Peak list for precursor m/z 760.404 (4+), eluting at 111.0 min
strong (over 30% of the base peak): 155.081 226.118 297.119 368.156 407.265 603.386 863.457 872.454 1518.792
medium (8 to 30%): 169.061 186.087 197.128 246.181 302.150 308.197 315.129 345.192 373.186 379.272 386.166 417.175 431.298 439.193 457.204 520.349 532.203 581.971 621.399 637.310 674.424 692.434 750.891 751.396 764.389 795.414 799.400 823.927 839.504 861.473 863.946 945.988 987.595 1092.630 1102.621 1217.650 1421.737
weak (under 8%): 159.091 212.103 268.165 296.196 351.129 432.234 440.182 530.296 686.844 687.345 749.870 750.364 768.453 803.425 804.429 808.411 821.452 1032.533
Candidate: EGQAAPPLVLTAFPGAPGFDDATLRDGKVK (confidence 0.99)
Mods: none | Backbone bonds with an ion: 16 of 29 | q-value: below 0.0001 | Protein: Periplasmic protein thiol:disulfide oxidoreductases, DsbE subfamily (SPO2314, Q5LR18) | Residues: 39-68 | Species: Ruegeria pomeroyi | Precursor neutral mass: 3037.587 Da
Fragment annotation: y17++ = 872.454, b3-H2O = 297.119, b4-H2O = 368.156, int. PPLV = 407.265, b9 = 863.457, int. PGA = 226.118, int. PG = 155.081, y14 = 1518.792, b5 = 457.204, int. PPL = 308.197, b5-H2O = 439.193, y18++ = 945.988, int. PPLVL = 520.349, y16++ = 823.927, b8 = 764.389, b3 = 315.129, y4 = 431.298, y17+++ = 581.971, y14-H2O++ M+1 = 751.396, y10 = 1102.621, y9 = 987.595, int. PGFD = 417.175, int. GQ = 186.087, y14-H2O++ = 750.891, y15++ = 795.414, y17-NH3++ = 863.946, b4 = 386.166, y11 = 1217.650, y25+++ = 861.473, int. FPG = 302.150, y2 = 246.181, int. PGFDD = 532.203, int. PPLVLT = 621.399, int. AFPG = 373.186, y13 = 1421.737, b2-H2O = 169.061, b5-NH3 = 440.182

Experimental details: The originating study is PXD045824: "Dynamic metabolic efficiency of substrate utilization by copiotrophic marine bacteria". The study's record names Alteromonas macleodii and Ruegeria pomeroyi DSS-3. Experimental condition: strain: DSS-3; material: cells; medium: glucose + acetate. Digestion: trypsin. Mass spectrometer used: Orbitrap Fusion.